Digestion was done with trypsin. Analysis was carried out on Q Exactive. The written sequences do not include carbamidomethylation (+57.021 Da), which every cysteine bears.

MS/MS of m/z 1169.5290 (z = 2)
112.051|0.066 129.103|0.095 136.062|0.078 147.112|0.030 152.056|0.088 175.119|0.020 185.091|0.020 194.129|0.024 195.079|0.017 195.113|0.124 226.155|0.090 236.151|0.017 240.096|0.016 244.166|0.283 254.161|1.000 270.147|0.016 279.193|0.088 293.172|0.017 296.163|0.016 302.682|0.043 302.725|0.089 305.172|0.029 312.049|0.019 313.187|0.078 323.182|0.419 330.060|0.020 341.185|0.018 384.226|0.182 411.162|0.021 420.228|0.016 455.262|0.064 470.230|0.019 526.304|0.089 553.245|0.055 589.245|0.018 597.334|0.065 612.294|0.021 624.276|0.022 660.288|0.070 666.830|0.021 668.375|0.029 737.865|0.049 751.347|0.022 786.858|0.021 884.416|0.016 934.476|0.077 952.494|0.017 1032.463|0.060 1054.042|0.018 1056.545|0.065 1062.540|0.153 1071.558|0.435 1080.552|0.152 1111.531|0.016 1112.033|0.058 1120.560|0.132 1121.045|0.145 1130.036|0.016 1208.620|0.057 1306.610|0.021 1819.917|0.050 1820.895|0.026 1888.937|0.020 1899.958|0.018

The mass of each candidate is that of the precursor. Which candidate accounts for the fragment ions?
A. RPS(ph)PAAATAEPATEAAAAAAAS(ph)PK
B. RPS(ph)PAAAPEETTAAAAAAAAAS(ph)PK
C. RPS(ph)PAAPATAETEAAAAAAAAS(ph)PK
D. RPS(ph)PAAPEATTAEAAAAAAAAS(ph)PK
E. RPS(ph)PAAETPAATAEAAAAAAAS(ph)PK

It's A: RPS(ph)PAAATAEPATEAAAAAAAS(ph)PK.

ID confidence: near certain, 99%
Ion assignments: 129.10 -> y1-H2O; 147.11 -> y1; 226.16 -> y2-H2O; 236.15 -> b2-H2O; 244.17 -> y2; 254.16 -> b2; 270.15 -> int. PAT; 313.19 -> y3-H3PO4; 323.18 -> b3-H3PO4; 384.23 -> y4-H3PO4; 411.16 -> y3; 420.23 -> b4-H3PO4; 455.26 -> y5-H3PO4; 526.30 -> y6-H3PO4; 553.25 -> y5; 589.25 -> b5; 597.33 -> y7-H3PO4; 624.28 -> y6; 660.29 -> b6; 666.83 -> b14-H3PO4^2+; 668.38 -> y8-H3PO4; 737.87 -> b16-H3PO4^2+; 751.35 -> b15^2+; 786.86 -> b16^2+; 884.42 -> b19-H2O^2+; 934.48 -> b10-H3PO4; 1032.46 -> b10; 1120.56 -> parent-H3PO4^2+; 1208.62 -> y14-H3PO4; 1306.61 -> y14; 1819.92 -> y21-H3PO4